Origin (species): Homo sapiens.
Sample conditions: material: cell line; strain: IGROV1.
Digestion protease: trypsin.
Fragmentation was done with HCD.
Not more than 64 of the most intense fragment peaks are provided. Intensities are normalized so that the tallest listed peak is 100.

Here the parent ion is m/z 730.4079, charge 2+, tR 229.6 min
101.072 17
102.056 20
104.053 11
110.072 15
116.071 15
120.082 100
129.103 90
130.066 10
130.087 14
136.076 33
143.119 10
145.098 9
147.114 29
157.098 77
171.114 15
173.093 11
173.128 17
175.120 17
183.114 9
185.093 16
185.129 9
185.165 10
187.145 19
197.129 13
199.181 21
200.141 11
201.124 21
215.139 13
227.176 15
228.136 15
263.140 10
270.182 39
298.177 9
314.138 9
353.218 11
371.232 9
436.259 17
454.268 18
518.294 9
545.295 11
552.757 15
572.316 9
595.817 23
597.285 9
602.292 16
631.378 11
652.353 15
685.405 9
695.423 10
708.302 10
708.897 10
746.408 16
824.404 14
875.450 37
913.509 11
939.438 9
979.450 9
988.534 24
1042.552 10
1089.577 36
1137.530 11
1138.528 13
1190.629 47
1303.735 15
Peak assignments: 147.114 -> y1 +K, 518.294 -> y4 +DQK, 631.378 -> y5 +L, 746.408 -> y6 +D, 875.450 -> y7 +E, 988.534 -> y8 +I, 1089.577 -> y9 +T, 545.295 -> y9(2+), 1190.629 -> y10 +T, 595.817 -> y10(2+), 652.353 -> y11(2+) +L, 157.098 -> b1 +[Carbamyl]-I, 270.182 -> b2 +L, 371.232 -> b3 +T, 130.087 -> y1-NH3, 353.218 -> b3-H2O, 454.268 -> b4-H2O, 129.103 -> a1, 187.145 -> internal LT-CO, 197.129 -> internal LT-H2O, 215.139 -> internal LT, 101.072 -> imm(Q), 102.056 -> imm(E)
Likeliest peptide: [Carbamyl]-ILTTIEDLDQKK [0.99]
Elemental formula: C63H110N16O23; Explained intensity: 49%; Backbone bonds with an ion: 9 of 11; From protein: Structural maintenance of chromosomes protein 2 (SMC2, O95347); Precursor neutral mass: 1458.801 Da; Order not fixed by the main ion series: D9-K11